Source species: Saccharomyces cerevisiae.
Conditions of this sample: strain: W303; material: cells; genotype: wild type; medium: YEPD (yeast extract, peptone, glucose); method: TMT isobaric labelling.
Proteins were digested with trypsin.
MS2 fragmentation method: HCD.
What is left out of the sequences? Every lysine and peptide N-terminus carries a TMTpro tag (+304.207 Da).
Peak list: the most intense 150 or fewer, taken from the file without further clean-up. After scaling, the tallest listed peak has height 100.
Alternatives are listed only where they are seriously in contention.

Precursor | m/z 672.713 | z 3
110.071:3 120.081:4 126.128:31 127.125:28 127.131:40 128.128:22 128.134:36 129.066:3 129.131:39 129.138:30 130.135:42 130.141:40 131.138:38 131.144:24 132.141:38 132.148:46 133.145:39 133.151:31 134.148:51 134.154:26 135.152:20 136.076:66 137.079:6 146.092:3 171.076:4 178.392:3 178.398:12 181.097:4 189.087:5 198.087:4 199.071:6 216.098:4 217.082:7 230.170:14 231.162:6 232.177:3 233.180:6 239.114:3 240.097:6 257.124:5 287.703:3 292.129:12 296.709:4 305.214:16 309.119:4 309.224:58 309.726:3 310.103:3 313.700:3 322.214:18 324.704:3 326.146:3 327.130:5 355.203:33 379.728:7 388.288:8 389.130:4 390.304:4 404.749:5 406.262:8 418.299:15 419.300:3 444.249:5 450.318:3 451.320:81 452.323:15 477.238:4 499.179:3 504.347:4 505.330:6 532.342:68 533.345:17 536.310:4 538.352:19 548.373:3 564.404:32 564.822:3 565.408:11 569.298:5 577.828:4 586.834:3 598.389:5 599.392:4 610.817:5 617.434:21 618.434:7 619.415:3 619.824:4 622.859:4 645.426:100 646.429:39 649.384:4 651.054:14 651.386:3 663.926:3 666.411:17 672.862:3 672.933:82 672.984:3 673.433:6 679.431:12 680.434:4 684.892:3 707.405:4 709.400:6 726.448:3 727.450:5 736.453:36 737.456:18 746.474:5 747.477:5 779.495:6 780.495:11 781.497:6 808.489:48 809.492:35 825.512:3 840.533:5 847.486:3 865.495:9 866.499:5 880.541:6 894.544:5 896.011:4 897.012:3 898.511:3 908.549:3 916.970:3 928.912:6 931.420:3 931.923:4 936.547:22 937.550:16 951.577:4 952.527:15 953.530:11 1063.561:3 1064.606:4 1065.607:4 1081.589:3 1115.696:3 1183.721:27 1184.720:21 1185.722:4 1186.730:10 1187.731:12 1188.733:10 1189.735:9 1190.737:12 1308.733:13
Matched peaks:
- 451.320: y1+ +K
- 564.404: y2+ +L
- 679.431: y3+ +D
- 736.453: y4+ +G
- 865.495: y5+ +E
- 952.527: y6+ +S
- 418.299: b1+ +L
- 532.342: b2+ +N
- 645.426: b3+ +I
- 808.489: b4+ +Y
- 936.547: b5+ +Q
- 1064.606: b6+ +Q
- 847.486: y5-H2O+
- 1063.561: y7-NH3+
- 390.304: a1+
- 504.347: a2+
- 617.434: a3+
- 780.495: a4+
- 908.549: a5+
- 189.087: int. SE-CO
- 198.087: int. QS-H2O
- 199.071: int. SE-H2O
- 216.098: int. QS
- 217.082: int. SE
- 257.124: int. QQ
- 292.129: int. YQ
- 389.130: int. SEGD
- 136.076: Y immonium
- 305.214: whole tag
- 126.128: reporter
- 127.125: reporter
- 127.131: reporter
- 128.128: reporter
- 128.134: reporter
- 129.131: reporter
- 129.138: reporter
- 130.135: reporter
- 130.141: reporter
- 131.138: reporter
- 131.144: reporter
- 132.141: reporter
- 132.148: reporter
- 133.145: reporter
- 133.151: reporter
- 134.148: reporter
- 134.154: reporter
- 135.152: reporter
- 137.079: Y immonium iso1
- 419.300: b1+ iso1
- 452.323: y1+ iso1
- 533.345: b2+ iso1
- 565.408: y2+ iso1
- 618.434: a3+ iso1
- 646.429: b3+ iso1
- 680.434: y3+ iso1
- 737.456: y4+ iso1
- 781.497: a4+ iso1
- 809.492: b4+ iso1
- 866.499: y5+ iso1
- 937.550: b5+ iso1
- 953.530: y6+ iso1
- 1065.607: b6+ iso1
Candidate sequences:
1. LNIYQQSEGDLK 0.99
Calculated mass: 2015.1185 Da | Explained intensity: 68% | Bond coverage: 11 of 11 | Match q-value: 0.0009 | Taxon: Saccharomyces cerevisiae | Neutral mass: 2015.117 Da